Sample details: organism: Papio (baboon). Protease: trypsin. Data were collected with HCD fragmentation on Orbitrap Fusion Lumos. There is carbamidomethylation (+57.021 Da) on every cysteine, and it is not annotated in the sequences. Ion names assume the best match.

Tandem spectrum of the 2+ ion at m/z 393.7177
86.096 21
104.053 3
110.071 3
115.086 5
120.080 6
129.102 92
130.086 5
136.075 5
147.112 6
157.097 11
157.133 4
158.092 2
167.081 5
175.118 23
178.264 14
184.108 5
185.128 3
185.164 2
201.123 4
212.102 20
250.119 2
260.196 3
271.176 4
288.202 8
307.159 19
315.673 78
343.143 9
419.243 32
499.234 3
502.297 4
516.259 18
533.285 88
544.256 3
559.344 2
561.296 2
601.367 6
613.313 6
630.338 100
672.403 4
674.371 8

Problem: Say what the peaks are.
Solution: 86.096 is imm L/I, 104.053 is imm M, 129.102 is a2, 157.097 is b2, 158.092 is y1-17, 175.118 is y1, 184.108 is int PN-28, 212.102 is int PN, 271.176 is y2-17, 288.202 is y2, 307.159 is y5-17^2, 315.673 is y5^2, 343.143 is int PNM, 419.243 is y3, 499.234 is b5, 516.259 is y4-17, 533.285 is y4, 613.313 is y5-17, 630.338 is y5

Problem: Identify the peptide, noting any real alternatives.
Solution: GVPNMLR (prob. 99%)

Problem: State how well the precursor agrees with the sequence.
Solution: The error is -1.2 ppm relative to the theoretical m/z of 393.7182.

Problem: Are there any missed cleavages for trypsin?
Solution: No missed cleavages.

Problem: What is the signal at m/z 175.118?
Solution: That's y1 at m/z 175.118, in other words the last residue (R), charge 1+.